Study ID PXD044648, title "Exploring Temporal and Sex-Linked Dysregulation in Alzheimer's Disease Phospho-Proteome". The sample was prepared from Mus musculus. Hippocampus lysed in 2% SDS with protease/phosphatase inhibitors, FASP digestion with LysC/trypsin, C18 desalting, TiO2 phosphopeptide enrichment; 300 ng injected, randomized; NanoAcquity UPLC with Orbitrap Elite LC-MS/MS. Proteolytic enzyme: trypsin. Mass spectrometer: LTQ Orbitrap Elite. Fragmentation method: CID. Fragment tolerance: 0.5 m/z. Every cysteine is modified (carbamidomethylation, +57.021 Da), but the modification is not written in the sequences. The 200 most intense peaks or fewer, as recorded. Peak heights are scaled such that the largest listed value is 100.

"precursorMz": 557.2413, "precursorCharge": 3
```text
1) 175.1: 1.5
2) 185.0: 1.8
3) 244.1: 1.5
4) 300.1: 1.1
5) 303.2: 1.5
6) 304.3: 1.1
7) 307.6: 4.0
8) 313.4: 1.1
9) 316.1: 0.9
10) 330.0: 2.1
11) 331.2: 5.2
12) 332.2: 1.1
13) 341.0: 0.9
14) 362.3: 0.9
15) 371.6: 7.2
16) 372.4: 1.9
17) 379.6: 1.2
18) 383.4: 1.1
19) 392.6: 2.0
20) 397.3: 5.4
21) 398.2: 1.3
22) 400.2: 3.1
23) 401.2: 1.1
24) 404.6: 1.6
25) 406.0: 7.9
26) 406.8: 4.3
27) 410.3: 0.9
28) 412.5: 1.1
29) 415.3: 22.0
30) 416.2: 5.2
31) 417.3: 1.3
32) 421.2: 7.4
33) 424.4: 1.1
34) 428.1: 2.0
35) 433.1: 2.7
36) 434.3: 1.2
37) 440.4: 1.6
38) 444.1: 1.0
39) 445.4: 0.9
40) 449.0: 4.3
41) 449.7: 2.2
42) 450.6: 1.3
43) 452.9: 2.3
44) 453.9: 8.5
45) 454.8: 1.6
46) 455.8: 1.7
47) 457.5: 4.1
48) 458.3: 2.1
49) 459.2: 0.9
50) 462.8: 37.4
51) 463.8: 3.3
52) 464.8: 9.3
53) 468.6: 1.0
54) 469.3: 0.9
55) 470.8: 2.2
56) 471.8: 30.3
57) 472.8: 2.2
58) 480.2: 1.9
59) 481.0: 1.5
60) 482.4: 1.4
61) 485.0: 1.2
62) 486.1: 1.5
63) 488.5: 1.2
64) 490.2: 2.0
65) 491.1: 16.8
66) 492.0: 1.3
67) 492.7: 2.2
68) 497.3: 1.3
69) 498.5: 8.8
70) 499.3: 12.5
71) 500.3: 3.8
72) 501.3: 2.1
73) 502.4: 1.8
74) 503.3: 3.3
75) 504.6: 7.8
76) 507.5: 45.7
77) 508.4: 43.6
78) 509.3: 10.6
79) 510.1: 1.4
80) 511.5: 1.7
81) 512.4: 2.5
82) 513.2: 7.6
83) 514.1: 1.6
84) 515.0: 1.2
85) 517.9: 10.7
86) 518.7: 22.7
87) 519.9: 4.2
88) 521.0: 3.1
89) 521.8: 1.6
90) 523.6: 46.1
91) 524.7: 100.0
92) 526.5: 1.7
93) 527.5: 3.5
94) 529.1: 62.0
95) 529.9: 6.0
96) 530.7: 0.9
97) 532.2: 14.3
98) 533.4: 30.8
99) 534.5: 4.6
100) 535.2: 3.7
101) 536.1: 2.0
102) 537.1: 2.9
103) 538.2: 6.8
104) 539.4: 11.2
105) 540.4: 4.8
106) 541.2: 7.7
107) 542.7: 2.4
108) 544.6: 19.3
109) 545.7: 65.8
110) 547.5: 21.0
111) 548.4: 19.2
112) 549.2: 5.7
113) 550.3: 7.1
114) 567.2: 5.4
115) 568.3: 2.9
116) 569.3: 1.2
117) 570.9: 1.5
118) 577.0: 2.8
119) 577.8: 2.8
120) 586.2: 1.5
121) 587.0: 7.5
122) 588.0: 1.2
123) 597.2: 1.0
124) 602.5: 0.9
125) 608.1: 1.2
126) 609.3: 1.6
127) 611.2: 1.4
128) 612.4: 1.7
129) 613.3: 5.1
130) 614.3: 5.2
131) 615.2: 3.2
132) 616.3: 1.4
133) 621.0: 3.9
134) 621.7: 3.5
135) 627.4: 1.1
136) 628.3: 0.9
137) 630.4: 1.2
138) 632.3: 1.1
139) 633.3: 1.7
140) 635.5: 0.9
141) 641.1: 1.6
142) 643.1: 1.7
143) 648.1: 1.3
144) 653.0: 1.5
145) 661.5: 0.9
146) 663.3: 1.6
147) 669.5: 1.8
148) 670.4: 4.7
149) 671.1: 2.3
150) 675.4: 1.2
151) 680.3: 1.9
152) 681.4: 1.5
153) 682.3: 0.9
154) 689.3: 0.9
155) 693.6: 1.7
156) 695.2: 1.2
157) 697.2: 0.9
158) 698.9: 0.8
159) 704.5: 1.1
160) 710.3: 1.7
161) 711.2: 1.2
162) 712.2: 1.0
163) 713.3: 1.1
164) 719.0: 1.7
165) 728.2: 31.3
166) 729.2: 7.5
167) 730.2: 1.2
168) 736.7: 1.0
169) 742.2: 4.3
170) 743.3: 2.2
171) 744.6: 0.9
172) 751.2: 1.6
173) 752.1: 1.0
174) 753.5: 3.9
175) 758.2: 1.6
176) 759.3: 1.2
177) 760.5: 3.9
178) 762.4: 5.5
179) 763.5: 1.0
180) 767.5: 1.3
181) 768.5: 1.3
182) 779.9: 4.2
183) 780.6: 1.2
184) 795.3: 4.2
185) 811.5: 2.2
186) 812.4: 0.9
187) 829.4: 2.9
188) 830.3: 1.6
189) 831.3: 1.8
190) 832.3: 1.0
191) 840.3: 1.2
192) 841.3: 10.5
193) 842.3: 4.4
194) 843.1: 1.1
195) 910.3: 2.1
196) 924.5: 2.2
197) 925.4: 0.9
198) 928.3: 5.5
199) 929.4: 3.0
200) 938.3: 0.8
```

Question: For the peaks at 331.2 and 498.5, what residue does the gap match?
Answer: The step is 167.3; serine (S) with phosphorylation has residue mass 167.0 and matches it.

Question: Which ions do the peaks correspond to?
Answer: 331.2 = y3, 498.5 = y4, 613.3 = y5, 728.2 = y6, 841.3 = y7, 928.3 = y8, 464.8 = y8^2+, 499.3 = b5, 614.3 = b6, 829.4 = b8, 415.3 = b8^2+, 471.8 = b9^2+, 462.8 = b9-H2O^2+, 529.1 = y9^2+ or b10^2+, 524.7 = parent-H3PO4^3+, 500.3 = b5 iso1, 729.2 = y6 iso1, 842.3 = y7 iso1, 929.4 = y8 iso1

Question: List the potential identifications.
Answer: RSPSADQSLDDS[+79.9663]PSK, 0.98

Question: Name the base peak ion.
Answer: m/z: 524.7 | Ion: parent-H3PO4^3+ | Description: the whole peptide after loss of phosphoric acid